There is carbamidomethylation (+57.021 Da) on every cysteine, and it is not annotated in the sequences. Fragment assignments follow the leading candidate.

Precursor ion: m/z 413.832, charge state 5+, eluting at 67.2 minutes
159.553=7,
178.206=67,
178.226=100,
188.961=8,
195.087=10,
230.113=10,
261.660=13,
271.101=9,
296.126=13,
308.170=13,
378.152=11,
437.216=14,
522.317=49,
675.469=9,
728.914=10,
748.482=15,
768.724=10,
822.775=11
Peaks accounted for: [(522.317, "y_4"), (261.660, "y_4^2"), (748.482, "y_6"), (195.087, "b_2"), (308.170, "b_3"), (437.216, "b_4")]
First choice: GHLENNPALEK[GG]LLPHIR (90%)
Modified residues: a diglycine remnant of ubiquitin on K11 | Calculated monoisotopic mass: 2064.1229 Da | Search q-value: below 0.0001 | Species: Homo sapiens | Neutral mass: 2064.124 Da | Stretches of unproven order: G1-H2, N5-K11, P14-R17

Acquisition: The sample derives from Homo sapiens. Sample details: strain: HEK293T; material: cells; genotype: mysterin wild type overexpression; extract: K-ε-GG ubiquitin remnant peptide enrichment. Digested with trypsin. MS instrument: Orbitrap Fusion Lumos | fragmentation: HCD.